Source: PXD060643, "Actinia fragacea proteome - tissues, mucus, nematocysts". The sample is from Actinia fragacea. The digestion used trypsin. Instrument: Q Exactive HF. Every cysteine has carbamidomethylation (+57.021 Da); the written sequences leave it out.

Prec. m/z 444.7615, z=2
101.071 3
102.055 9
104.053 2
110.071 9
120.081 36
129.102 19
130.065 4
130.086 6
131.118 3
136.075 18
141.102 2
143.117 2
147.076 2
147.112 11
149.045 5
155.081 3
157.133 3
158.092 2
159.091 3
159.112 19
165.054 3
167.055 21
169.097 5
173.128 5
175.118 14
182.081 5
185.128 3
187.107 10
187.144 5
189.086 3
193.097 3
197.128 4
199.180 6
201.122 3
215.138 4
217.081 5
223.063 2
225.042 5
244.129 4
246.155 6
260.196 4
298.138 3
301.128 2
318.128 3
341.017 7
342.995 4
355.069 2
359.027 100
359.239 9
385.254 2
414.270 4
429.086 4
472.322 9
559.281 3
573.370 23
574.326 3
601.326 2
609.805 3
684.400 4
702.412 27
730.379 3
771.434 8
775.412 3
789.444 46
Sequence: VSETLLAR
Est. probability: 99%
Elemental formula: C38H69N11O13
Monoisotopic mass: 887.5076 Da
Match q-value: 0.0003
From protein: Poly [ADP-ribose] polymerase tankyrase-like (LOC116301320, A0A6P8IH97)
Location: 861-868
Precursor neutral mass: 887.508 Da
Order not fixed by the main ion series: none
Fragment annotation:
y7 789.444
y6 702.412
y5 573.370
a2 159.112
y1 175.118
b2 187.107
y4 472.322
y3 359.239
immonium E 102.055
y7-H2O 771.434
y2 246.155
b2-H2O 169.097
y6-H2O 684.400
b3-H2O 298.138
int(SET) 318.128
y1-NH3 158.092